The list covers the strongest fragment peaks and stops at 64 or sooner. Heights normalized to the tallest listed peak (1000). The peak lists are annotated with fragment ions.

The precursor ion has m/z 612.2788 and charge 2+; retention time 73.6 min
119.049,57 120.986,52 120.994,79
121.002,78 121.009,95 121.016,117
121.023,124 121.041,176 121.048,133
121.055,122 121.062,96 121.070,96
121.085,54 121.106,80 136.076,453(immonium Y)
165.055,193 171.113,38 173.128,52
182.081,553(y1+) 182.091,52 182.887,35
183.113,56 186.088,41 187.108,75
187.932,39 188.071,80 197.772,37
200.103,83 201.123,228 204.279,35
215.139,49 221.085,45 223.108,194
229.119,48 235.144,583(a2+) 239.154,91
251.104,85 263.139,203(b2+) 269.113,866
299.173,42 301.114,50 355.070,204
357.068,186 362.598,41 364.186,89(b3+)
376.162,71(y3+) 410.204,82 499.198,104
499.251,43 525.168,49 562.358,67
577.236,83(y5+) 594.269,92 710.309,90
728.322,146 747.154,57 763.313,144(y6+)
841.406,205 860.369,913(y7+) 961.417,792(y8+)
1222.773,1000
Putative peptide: YVTPWNSHGY (prob. 0.99)
Precursor error: +1.9 ppm; Backbone bonds with an ion: 6 of 9; Order not shown by the fragments: Y1-V2, N6-S7, H8-G9

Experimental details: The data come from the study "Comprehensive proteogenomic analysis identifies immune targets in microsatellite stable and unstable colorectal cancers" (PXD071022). Organism(s): Homo sapiens. Sample details: material: primary tumor tissue (colon); clinical group: colorectal adenocarcinoma; extract: HLA class I peptides (W6/32 immunoprecipitation). Enzyme: none (no digestion step). The peptides were measured on Orbitrap Ascend.